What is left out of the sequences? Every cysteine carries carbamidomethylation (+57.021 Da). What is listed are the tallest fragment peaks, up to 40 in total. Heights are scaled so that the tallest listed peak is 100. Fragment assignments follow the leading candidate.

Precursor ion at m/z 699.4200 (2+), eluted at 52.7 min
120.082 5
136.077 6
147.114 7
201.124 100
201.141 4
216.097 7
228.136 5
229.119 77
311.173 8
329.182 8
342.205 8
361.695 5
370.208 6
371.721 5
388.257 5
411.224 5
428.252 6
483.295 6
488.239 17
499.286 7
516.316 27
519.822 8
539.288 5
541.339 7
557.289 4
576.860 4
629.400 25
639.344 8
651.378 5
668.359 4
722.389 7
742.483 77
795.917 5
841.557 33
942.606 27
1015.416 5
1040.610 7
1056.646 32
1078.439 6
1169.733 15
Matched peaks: y1 +K 147.114, y3 +QL 388.257, y4 +Q 516.316, y5 +L 629.400, y6 +L 742.483, y7 +V 841.557, y8 +T 942.606, y9 +N 1056.646, y10 +L 1169.733, b2 +DI 229.119, b3 +L 342.205, b5 +NT 557.289, y4-NH3 499.286, y9-H2O++ 519.822, y10-NH3++ 576.860, b5-H2O 539.288, b6-NH3 639.344, a2 201.124, NT internal 216.097, LN internal 228.136, LNT-H2O internal 311.173, LNT internal 329.182, LQQ internal 370.208, LNTV internal 428.252, LLQQ internal 483.295
Leading candidate: DILNTVLLQQLK
Probability correct: 0.99
Not ruled out: none
Modified residues: none
Formula: C63H112N16O19
Intensity explained: 85%
Bonds covered: 9 of 11
Protein: UBX domain-containing protein 2B (UBXN2B, Q14CS0)
Residues: 320-331
Species: Homo sapiens

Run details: Species: Homo sapiens. Fragmentation method: HCD.